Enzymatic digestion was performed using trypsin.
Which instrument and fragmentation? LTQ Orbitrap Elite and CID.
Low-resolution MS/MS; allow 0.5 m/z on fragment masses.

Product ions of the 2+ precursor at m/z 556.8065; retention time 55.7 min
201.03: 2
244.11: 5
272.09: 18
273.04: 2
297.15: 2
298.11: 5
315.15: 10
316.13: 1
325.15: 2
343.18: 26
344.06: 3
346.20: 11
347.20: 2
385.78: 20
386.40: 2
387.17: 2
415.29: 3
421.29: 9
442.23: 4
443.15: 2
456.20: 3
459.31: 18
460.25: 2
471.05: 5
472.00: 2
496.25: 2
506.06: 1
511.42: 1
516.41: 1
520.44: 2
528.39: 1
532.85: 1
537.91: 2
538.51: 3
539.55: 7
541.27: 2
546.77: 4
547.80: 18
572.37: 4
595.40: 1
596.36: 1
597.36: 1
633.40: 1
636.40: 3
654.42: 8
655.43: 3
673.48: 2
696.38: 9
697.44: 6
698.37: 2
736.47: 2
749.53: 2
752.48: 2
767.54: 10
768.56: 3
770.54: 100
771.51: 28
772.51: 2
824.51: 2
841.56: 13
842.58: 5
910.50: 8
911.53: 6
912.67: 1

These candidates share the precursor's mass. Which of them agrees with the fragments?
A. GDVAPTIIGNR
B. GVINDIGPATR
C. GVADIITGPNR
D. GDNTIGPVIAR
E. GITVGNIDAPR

Selected: A, GDVAPTIIGNR.

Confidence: 0.99
Identified fragments:
mz,ion
244.11,a3
272.09,b3
315.15,a4
325.15,b4-H2O
343.18,b4
346.20,y3
385.78,y7^2
421.29,y8^2
442.23,y4-NH3
459.31,y4
460.25,y4 iso1
541.27,b6
547.80,p-H2O^2
572.37,y5
636.40,b7-H2O
654.42,b7
673.48,y6
752.48,y7-H2O
767.54,b8
768.56,b8 iso1
770.54,y7
771.51,y7 iso1
841.56,y8
842.58,y8 iso1
910.50,a10